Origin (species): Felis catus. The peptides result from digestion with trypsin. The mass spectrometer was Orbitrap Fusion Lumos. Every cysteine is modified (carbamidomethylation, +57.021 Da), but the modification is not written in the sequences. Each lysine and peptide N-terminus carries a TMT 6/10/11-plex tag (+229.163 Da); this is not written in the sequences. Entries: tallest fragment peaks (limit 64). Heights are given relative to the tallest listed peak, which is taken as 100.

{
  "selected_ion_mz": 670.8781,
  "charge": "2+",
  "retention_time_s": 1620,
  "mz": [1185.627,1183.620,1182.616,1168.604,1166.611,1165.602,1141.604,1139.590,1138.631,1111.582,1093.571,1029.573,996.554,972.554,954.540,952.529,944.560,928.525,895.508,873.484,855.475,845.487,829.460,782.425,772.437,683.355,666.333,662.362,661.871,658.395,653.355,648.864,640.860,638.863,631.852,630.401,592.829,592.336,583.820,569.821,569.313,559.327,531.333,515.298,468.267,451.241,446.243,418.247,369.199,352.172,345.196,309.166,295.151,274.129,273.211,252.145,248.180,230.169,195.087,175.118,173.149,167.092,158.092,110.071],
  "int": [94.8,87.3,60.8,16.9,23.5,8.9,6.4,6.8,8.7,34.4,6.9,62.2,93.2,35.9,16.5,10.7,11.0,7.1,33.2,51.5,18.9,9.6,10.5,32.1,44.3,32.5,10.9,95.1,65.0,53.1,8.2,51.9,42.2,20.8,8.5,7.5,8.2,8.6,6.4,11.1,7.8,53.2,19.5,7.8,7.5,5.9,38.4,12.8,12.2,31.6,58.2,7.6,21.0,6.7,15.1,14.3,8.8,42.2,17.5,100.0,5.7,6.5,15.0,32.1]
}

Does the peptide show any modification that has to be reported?
No, nothing to report.

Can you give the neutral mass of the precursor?
1339.742 Da, which is the difference m/z − 1.00728 multiplied by 2.

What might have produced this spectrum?
DTLVNTVGHR [almost certain]

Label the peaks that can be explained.
y1 175.118
y3 369.199
y4 468.267
y5 569.313
y6 683.355
y7 782.425
y8 895.508
y9 996.554
b1 345.196
b2 446.243
b3 559.327
b4 658.395
b5 772.437
b6 873.484
b7 972.554
b8 1029.573
b9^2 583.820
y1-NH3 158.092
y2-NH3 295.151
y3-NH3 352.172
y4-NH3 451.241
y6-NH3 666.333
b6-H2O 855.475
b7-H2O 954.540
a2 418.247
a3 531.333
a4 630.401
a6 845.487
a7 944.560
precursor-H2O^2 661.871
precursor-NH3^2 662.362
internal-GH-CO 167.092
internal-GH 195.087
H immonium 110.071
whole tag 230.169